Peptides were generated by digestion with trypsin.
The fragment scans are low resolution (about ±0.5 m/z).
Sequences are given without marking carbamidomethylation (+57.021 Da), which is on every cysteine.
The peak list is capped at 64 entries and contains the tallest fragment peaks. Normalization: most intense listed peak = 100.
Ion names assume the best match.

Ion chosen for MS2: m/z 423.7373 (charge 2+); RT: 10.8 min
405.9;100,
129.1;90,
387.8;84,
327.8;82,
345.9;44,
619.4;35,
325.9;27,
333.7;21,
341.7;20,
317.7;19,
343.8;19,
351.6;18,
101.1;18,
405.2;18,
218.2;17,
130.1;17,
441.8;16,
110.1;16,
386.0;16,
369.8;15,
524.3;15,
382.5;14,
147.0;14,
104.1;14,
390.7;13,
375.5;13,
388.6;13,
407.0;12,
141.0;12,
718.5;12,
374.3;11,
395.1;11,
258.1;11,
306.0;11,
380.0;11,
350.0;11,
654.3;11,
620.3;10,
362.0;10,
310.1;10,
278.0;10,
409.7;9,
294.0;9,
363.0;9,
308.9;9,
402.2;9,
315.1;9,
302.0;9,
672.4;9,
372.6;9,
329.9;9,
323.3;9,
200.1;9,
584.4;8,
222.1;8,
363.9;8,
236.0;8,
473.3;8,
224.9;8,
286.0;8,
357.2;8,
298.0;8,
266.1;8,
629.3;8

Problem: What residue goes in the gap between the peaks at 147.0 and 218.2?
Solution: The spacing comes out at 71.2. That corresponds to alanine (A), residue mass 71.0.

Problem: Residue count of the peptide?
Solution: A total of 9 residues.

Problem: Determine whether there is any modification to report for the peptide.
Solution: No modifications to list.

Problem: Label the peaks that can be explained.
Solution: 147.0 y1 +K, 218.2 y2 +A, 345.9 y4 +GA, 619.4 y7 +SAD, 718.5 y8 +V, 315.1 b3 +KVS, 629.3 b7, 129.1 y1-H2O, 298.0 b3-NH3, 101.1 a1, 200.1 a2 or y2-H2O, 620.3 y7+i

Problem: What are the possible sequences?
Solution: KVSADGAAK
Estimated confidence: 99%

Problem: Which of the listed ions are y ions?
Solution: y1, y2, y4, y7 and y8.

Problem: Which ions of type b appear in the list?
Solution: b3 and b7.

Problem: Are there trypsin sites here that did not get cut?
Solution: 1, on the C-terminal side of K1.